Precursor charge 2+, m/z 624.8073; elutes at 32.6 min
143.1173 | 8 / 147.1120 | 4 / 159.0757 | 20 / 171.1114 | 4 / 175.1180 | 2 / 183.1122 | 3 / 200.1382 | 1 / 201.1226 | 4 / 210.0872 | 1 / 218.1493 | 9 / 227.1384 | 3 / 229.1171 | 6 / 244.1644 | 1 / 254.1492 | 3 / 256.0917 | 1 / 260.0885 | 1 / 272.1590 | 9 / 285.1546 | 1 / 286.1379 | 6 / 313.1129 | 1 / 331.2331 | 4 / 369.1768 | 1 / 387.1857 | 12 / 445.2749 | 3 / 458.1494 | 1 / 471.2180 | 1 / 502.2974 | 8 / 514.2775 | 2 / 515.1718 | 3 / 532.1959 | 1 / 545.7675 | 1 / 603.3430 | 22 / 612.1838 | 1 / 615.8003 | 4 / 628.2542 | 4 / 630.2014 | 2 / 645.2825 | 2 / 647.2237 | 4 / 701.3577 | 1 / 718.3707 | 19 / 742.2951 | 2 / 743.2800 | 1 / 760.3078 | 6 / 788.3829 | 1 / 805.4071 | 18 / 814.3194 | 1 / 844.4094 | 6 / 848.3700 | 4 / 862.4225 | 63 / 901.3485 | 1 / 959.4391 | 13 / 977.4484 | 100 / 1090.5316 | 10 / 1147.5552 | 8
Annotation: 143.12 is GL-28 internal, 147.11 is y1, 159.08 is b2, 171.11 is GL internal, 200.14 is y2-18, 201.12 is y2-17, 218.15 is y2, 229.12 is LD internal, 244.16 is a3, 254.15 is b3-18, 260.09 is DGS internal, 272.16 is b3, 285.15 is GNI internal, 286.14 is GLD internal, 331.23 is y3, 369.18 is b4-18, 387.19 is b4, 445.27 is y4, 502.30 is y5, 545.77 is y11^2, 603.34 is y6, 615.80 is prec-18^2, 628.25 is b7-18, 718.37 is y7, 805.41 is y8, 844.41 is y9-18, 862.42 is y9, 901.35 is b10-17, 959.44 is y10-18, 977.45 is y10, 1090.53 is y11, 1147.56 is y12
Proposed peptide: TGLDGSDTGNIAK, probability 99%
Molecular formula: C50H85N15O22; Bonds covered: 12 of 12; Precursor neutral mass: 1247.600 Da

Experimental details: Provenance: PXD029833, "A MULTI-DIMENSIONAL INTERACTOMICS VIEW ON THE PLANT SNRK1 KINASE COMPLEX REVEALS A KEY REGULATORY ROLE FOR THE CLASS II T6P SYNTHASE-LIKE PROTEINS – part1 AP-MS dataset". Species sampled: Arabidopsis thaliana. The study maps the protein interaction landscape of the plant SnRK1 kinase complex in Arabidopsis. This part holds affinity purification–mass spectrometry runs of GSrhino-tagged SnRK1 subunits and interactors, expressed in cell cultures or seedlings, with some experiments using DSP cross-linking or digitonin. Digestion enzyme: trypsin.